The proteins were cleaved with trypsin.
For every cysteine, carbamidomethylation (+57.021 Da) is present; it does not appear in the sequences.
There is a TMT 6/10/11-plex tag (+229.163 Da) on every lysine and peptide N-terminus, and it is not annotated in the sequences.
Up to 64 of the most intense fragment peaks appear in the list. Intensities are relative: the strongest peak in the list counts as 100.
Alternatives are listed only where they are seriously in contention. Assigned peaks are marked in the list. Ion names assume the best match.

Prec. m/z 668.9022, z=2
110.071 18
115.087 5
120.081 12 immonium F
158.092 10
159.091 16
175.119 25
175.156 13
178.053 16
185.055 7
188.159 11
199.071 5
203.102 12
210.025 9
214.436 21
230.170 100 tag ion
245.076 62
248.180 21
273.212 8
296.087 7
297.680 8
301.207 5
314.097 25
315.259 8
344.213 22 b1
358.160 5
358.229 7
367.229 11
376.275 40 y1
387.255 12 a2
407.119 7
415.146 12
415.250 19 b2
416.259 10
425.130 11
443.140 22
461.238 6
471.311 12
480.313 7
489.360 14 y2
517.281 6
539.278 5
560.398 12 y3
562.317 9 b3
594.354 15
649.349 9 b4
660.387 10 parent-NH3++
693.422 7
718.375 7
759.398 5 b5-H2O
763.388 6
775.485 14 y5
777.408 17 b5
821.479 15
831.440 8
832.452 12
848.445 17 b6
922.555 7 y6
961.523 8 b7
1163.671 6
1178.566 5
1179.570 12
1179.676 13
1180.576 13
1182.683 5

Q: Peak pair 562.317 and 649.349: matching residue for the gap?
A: The match is serine (S): gap 87.032, residue mass 87.032.

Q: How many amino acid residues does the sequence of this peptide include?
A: Its length is 8 residues.

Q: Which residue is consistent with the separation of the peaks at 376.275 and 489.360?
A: The step is 113.085; leucine or isoleucine (L/I) has residue mass 113.084 and matches it.

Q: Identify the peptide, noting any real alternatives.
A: NAFSQALK (0.99)

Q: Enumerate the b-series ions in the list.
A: b1, b2, b3, b4, b5, b6 and b7.

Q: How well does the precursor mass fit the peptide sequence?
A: The computed m/z is 668.9031; the error is therefore -1.3 ppm.